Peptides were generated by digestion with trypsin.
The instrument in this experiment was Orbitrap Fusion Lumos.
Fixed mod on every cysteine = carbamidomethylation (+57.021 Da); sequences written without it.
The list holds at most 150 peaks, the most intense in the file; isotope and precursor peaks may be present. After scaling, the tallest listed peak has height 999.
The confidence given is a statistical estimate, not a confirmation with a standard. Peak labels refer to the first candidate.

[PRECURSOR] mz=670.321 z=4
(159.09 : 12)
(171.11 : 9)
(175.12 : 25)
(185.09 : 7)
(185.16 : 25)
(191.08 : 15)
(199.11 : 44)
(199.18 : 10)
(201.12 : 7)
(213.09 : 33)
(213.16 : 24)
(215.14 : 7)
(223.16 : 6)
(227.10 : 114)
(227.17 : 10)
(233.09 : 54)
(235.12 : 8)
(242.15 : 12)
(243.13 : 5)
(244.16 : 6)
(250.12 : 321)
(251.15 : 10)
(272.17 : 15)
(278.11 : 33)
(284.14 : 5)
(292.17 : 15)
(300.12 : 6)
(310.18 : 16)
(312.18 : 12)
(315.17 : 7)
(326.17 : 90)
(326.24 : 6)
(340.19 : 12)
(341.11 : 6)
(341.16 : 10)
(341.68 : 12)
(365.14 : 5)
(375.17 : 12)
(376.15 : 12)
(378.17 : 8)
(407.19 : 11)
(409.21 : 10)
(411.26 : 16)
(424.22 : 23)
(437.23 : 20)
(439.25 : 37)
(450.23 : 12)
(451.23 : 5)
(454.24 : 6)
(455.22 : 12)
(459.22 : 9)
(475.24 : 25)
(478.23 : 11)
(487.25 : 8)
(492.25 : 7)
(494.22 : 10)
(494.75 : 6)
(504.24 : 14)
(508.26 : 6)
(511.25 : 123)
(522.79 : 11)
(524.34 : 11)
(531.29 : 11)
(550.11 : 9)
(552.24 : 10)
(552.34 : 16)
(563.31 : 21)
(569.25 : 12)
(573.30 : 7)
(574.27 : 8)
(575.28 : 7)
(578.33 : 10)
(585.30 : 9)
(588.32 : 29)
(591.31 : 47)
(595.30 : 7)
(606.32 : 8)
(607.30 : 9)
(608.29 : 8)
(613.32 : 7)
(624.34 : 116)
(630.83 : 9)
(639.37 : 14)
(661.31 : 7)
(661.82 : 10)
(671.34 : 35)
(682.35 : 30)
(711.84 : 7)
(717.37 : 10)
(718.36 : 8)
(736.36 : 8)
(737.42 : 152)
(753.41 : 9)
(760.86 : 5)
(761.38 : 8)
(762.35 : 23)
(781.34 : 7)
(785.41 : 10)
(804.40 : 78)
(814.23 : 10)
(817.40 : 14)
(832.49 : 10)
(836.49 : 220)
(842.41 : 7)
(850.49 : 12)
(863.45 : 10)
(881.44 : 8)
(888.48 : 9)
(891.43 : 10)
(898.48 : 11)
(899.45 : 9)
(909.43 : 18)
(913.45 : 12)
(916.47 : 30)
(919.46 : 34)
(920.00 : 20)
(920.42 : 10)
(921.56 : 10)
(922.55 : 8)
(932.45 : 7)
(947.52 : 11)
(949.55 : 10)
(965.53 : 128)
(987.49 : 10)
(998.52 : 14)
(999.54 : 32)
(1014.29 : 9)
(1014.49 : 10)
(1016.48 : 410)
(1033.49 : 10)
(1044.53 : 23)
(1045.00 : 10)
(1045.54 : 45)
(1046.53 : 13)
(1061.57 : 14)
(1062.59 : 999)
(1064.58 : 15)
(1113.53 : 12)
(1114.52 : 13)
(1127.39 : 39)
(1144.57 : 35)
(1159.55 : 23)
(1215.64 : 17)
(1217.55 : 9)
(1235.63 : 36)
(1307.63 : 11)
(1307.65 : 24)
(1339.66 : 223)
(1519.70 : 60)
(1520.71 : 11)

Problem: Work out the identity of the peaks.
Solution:
159.09,imm(W)
175.12,y1
312.18,y2
341.16,b3
409.21,b7++
454.24,b4
475.24,y3
563.31,a5
573.30,b5-H2O
588.32,y4
591.31,b5
711.84,y11++
717.37,y5
804.40,y6
817.40,b7
1016.48,y8
1144.57,y9
1159.55,b10
1307.65,y10
1519.70,y12
1520.71,y12 13C

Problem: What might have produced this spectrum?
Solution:
#1 GPWIHPEIDNPDYKPDSELYHR - 0.99

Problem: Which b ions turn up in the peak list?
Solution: b3, b4, b5, b7 and b10.